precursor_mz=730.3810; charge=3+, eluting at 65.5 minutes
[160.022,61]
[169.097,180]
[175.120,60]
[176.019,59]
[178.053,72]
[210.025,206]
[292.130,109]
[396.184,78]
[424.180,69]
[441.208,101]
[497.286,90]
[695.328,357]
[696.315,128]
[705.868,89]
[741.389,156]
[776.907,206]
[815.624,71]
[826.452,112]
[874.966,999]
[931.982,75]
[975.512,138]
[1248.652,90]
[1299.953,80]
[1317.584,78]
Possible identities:
#1 APASNPVAAPETTTVREPQPR [99%]
Chemical formula: C93H153N29O32
Theoretical neutral mass: 2188.1236 Da
Intensity explained: 62%
Protein: Putative mitochondrial RNA binding protein (C3747_81g27, A0A2V2WLN7)
Position in protein: 27-47
Organism: Trypanosoma cruzi
Observed mass: 2188.121 Da
Specificity: one end was not made by the enzyme
Peak assignments:
y1: 175.120
y4: 497.286
y12²⁺: 705.868
y13²⁺: 741.389
y14²⁺: 776.907
y15²⁺: 826.452
y16²⁺: 874.966
y17²⁺: 931.982
y18²⁺: 975.512
b2: 169.097
b5: 441.208
b5-NH3: 424.180

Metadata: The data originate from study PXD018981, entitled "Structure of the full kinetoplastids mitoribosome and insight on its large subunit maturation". Species listed for the study: Leishmania tarentolae and Trypanosoma cruzi cruzi. The digesting enzyme was trypsin. Instrument for these spectra: Q Exactive.